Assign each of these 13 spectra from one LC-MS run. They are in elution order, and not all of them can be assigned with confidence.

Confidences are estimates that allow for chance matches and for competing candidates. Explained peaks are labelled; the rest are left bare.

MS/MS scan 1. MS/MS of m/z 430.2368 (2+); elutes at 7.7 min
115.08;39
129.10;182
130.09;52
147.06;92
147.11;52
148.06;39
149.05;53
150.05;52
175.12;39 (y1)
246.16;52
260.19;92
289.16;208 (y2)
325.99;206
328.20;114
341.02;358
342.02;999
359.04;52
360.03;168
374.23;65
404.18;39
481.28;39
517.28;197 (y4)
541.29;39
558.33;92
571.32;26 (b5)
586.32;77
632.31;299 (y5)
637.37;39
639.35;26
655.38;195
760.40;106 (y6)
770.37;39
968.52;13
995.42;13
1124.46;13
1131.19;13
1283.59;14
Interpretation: VKDLDNR
Estimated confidence: 0.85
Runners-up: none
PTMs: none
Molecular formula: C35H62N12O13
Backbone bonds with an ion: 5 of 6
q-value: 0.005
Organism: Oryctolagus cuniculus
Measured neutral mass: 858.459 Da

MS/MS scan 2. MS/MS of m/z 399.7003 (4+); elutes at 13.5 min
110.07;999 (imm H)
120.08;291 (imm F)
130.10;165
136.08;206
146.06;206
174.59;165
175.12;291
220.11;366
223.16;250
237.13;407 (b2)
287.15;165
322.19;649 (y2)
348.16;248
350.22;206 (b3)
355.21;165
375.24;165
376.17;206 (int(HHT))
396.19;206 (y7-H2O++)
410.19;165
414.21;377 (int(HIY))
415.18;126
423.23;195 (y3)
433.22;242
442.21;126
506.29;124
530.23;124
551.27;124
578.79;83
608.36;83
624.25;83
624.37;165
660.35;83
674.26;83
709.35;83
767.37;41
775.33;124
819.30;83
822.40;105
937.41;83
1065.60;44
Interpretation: VHIYHHTGNNTFR
Estimated confidence: 0.60
Runners-up: none
Measured neutral mass: 1594.772 Da

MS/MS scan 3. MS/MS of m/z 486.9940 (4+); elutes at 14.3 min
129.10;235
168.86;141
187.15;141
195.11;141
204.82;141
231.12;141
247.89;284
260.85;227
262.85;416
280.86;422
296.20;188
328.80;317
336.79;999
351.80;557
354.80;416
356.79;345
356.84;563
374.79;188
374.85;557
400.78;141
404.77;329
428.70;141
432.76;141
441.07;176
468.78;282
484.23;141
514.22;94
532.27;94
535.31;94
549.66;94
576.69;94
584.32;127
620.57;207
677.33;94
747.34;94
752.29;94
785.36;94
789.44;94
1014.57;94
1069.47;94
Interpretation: none found
Measured neutral mass: 1943.947 Da

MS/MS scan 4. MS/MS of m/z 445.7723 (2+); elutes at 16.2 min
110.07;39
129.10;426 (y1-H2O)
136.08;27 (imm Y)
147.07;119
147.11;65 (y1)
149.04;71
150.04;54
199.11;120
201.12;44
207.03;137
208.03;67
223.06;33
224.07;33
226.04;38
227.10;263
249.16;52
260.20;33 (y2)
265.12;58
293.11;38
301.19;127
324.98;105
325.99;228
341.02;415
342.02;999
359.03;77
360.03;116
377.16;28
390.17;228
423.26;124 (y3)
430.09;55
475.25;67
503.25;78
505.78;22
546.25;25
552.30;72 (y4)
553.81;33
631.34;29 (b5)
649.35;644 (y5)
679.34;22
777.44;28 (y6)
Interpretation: LKPEYLK
Estimated confidence: 0.95
Runners-up: none
PTMs: none
Molecular formula: C43H71N9O11
Backbone bonds with an ion: 6 of 6
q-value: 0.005
Measured neutral mass: 889.530 Da

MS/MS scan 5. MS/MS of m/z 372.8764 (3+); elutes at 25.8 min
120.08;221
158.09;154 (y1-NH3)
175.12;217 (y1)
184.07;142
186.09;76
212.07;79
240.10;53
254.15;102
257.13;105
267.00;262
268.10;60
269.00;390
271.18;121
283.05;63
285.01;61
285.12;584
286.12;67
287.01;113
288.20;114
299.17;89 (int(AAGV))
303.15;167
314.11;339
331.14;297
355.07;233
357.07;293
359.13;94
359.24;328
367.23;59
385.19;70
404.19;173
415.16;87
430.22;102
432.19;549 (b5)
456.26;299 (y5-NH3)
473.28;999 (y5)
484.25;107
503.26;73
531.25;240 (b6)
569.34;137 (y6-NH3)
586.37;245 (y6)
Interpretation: M(ox)AAAAVLAAGVR
Estimated confidence: 0.40
Runners-up: none
Measured neutral mass: 1115.607 Da

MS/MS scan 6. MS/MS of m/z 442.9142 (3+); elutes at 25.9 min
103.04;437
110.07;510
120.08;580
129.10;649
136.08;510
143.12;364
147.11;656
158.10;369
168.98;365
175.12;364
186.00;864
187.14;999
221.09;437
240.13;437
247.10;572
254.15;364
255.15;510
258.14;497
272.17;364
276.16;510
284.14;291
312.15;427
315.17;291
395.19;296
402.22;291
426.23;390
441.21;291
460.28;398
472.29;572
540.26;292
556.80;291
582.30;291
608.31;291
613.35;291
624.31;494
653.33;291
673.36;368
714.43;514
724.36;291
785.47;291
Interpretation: no confident match
Measured neutral mass: 1325.721 Da

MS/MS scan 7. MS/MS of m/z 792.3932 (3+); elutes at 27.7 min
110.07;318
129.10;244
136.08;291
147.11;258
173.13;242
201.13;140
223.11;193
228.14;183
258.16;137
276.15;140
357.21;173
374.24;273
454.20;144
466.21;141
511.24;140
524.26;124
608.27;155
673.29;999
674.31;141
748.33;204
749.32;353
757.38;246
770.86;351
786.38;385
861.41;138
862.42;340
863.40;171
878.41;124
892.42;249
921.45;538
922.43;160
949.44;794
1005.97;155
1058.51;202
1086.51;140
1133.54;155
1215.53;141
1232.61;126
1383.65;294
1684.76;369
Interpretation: none found
Measured neutral mass: 2374.158 Da

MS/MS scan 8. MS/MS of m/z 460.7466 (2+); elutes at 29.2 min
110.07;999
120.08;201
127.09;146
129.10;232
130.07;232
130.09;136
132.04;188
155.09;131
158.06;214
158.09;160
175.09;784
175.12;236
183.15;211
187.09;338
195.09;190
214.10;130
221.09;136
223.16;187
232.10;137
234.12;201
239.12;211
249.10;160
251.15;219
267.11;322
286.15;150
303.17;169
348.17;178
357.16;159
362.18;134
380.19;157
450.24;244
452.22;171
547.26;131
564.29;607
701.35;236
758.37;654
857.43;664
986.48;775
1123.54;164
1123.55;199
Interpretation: unknown
Measured neutral mass: 919.479 Da

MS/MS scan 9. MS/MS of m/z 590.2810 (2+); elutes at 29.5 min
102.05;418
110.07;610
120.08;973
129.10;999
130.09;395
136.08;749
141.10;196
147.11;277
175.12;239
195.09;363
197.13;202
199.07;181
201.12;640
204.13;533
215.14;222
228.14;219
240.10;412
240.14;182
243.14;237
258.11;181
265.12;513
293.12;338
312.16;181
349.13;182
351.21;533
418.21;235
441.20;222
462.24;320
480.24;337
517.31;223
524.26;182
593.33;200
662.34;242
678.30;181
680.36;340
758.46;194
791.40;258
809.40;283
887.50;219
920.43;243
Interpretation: unassigned
Measured neutral mass: 1178.547 Da

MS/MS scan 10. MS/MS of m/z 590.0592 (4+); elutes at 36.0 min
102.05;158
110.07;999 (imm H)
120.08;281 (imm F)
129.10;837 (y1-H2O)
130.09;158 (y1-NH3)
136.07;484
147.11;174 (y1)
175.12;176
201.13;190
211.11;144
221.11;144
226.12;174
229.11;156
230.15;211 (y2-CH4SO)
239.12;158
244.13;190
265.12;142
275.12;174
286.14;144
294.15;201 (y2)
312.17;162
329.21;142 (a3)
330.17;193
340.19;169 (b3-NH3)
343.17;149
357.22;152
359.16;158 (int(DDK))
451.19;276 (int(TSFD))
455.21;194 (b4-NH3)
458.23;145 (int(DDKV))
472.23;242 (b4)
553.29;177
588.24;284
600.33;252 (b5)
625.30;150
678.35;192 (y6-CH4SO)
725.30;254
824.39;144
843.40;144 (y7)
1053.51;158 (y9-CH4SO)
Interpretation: KLDDKVLDTIVHHTSFDVM(ox)K
Estimated confidence: 0.80
Runners-up: none
Measured neutral mass: 2356.208 Da

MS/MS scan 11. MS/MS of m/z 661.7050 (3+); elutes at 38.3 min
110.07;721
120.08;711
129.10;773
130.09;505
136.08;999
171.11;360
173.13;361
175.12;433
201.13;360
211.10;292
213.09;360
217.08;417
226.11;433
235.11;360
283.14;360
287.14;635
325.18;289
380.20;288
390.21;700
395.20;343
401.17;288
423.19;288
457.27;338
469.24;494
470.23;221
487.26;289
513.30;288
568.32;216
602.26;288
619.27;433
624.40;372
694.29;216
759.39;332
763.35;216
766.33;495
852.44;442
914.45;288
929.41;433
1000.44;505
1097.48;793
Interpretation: unassigned
Measured neutral mass: 1982.093 Da

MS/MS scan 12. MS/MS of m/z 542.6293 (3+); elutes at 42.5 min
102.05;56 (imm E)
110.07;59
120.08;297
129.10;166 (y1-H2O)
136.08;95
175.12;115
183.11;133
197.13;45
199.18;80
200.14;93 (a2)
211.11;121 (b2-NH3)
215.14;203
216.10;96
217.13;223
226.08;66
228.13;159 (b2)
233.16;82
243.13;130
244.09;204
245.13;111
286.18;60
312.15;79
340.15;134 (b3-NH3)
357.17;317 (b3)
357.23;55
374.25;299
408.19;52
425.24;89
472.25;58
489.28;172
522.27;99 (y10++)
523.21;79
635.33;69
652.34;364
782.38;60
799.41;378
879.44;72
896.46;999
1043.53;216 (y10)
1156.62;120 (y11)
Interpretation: INELLPANSINAQTK
Estimated confidence: 0.65
Runners-up: none
Measured neutral mass: 1624.866 Da

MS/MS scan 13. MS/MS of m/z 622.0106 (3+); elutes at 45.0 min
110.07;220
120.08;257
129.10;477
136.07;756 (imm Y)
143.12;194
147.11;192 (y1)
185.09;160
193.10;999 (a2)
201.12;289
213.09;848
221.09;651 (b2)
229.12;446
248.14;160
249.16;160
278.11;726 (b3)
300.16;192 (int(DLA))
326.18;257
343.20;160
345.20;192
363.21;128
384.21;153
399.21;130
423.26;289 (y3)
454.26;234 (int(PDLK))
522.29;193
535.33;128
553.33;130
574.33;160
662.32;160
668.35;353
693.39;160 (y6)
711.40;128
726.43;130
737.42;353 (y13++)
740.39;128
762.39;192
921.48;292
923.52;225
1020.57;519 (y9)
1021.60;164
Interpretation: GYGIPDLKVDLAAQYIK
Estimated confidence: 0.90
Runners-up: none
PTMs: none
Molecular formula: C87H138N20O25
Backbone bonds with an ion: 7 of 16
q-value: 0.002
Organism: Oryctolagus cuniculus
Measured neutral mass: 1863.010 Da

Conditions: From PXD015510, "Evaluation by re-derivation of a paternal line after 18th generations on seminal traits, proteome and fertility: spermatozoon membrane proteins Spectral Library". Derived from Oryctolagus cuniculus cuniculus. The sample: strain: paternal line R; material: spermatozoa. The protease here was trypsin. Spectra from TripleTOF 5600.